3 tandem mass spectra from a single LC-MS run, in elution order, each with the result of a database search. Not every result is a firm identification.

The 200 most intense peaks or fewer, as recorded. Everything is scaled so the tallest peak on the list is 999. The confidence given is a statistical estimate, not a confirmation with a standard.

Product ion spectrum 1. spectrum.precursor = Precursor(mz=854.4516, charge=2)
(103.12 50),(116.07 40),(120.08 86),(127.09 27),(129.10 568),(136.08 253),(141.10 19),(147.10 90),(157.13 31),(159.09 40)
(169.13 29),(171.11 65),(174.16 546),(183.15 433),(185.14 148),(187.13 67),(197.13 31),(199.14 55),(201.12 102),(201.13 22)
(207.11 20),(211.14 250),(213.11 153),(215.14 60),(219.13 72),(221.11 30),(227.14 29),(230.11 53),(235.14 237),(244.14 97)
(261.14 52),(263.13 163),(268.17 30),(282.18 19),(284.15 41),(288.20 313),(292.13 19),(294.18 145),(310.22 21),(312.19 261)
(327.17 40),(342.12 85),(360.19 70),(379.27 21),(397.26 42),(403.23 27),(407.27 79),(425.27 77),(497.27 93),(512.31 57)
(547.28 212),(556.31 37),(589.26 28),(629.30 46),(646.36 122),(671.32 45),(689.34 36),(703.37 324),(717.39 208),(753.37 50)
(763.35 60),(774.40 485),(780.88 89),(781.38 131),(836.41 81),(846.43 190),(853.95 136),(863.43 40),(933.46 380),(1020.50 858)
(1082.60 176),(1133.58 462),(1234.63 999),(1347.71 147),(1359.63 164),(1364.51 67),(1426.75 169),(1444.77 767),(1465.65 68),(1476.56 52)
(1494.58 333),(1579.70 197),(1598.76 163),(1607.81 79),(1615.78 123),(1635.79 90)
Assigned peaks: y2+ +LR at 288.20 | y3+ +D at 403.23 | y5+ +GS at 547.28 | y6+ +V at 646.36 | y7+ +A at 717.39 | y8+ +E at 846.43 | y9+ +S at 933.46 | y10+ +S at 1020.50 | y11+ +L at 1133.58 | y12+ +T at 1234.63 | y13+ +I at 1347.71 | y14+ +P at 1444.77 | b3+ +VYP at 360.19 | y14-H2O+ at 1426.75 | b5-H2O+ at 556.31 | a2+ at 235.14 | precursor++ at 853.95 | internal-PI-CO at 183.15 | internal-IT-H2O at 197.13 | internal-LS at 201.12 | internal-PI at 211.14 | internal-IT at 215.14 | internal-PIT-H2O at 294.18 | internal-PIT at 312.19 | internal-PITLS at 512.31 | immonium Y at 136.08
Interpretation: VYPITLSSEAVGSDLR selected as M+1 [99%]
Modifications: none
Calculated monoisotopic mass: 1705.8887 Da

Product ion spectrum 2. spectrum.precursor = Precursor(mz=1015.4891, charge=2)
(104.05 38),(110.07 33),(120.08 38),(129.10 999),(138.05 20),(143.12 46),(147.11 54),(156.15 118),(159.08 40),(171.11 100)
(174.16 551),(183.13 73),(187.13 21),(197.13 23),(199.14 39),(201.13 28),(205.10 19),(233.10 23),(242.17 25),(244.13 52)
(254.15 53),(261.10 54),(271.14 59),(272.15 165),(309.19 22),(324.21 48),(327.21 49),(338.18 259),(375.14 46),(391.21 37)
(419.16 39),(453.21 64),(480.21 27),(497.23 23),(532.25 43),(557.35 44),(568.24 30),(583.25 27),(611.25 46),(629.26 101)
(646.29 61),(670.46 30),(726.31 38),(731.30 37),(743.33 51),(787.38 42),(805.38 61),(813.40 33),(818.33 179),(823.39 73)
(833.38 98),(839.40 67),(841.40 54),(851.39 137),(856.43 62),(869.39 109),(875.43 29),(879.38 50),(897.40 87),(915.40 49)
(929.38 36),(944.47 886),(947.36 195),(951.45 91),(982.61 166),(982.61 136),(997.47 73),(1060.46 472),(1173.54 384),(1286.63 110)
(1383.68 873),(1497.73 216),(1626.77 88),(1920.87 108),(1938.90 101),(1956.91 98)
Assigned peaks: y2+ +YR at 338.18 | y3+ +D at 453.21 | y4+ +D at 568.24 | y5+ +Y at 731.30 | y6+ +S at 818.33 | y8+ +IE at 1060.46 | y9+ +I at 1173.54 | y10+ +I at 1286.63 | y11+ +P at 1383.68 | y12+ +N at 1497.73 | y13+ +E at 1626.77 | b2+ +IG at 171.11 | b6+ at 646.29 | b7+ +P at 743.33 | b8+ +I at 856.43 | y13-NH3++ at 805.38 | b3-H2O+ at 254.15 | b6-NH3+ at 629.26 | b7-NH3+ at 726.31 | b8-NH3+ at 839.40 | a2+ at 143.12 | internal-TM-CO at 205.10 | internal-TM at 233.10 | internal-GTME at 419.16
Interpretation: IGTMENPIIIESYDDYR selected as M+1 [99%]
Modifications: none
Calculated monoisotopic mass: 2027.9510 Da

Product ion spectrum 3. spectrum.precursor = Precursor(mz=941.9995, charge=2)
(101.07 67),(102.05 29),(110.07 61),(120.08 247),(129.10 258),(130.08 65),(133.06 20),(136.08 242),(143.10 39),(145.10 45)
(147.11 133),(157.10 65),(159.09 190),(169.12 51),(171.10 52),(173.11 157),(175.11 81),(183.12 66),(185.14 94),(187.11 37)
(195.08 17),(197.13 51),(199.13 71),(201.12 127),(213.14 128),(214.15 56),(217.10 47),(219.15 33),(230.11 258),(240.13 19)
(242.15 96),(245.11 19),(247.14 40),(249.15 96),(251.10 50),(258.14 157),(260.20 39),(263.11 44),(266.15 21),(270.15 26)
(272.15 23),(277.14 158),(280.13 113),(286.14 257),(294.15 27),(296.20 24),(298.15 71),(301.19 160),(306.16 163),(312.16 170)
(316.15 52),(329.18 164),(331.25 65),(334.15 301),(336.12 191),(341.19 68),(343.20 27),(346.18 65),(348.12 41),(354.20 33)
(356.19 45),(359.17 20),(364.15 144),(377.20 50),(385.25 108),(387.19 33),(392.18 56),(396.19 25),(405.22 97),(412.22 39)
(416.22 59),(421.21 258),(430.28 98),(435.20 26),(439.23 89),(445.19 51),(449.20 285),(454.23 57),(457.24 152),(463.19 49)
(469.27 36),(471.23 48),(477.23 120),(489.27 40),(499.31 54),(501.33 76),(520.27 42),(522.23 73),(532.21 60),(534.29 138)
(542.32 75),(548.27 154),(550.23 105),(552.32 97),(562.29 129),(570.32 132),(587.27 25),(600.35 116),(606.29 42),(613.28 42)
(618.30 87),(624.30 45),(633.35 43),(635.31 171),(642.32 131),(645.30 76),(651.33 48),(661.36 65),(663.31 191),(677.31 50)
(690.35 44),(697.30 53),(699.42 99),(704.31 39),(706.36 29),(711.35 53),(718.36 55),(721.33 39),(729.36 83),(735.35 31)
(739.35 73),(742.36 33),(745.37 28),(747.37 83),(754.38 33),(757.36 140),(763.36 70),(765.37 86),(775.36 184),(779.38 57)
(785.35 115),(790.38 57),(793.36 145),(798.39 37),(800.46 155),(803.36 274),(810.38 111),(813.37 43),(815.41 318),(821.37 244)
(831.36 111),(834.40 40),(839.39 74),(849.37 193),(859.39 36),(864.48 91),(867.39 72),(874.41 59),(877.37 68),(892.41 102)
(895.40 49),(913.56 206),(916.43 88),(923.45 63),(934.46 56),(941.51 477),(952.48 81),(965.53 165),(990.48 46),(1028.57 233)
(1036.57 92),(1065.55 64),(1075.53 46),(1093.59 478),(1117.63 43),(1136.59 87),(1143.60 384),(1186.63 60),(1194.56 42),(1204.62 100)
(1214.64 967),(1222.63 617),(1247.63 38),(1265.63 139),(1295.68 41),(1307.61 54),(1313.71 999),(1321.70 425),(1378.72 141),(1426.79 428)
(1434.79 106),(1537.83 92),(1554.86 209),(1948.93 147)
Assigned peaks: y3+ +FYK at 457.24 | y5+ +FN at 718.36 | y6+ +P at 815.41 | y7+ +H at 952.48 | y8+ +L at 1065.55 | y9+ +A at 1136.59 | y10+ +E at 1265.63 | y11+ +I at 1378.72 | b3+ +TGV at 258.14 | b4+ +F at 405.22 | b10++ at 534.29 | y6-NH3+ at 798.39 | y10-H2O+ at 1247.63 | b3-H2O+ at 240.13 | immonium H at 110.07 | immonium F at 120.08 | immonium Y at 136.08
Interpretation: TGVFVIEALHPFNFYK selected as M+1 [80%]

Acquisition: Protease: trypsin.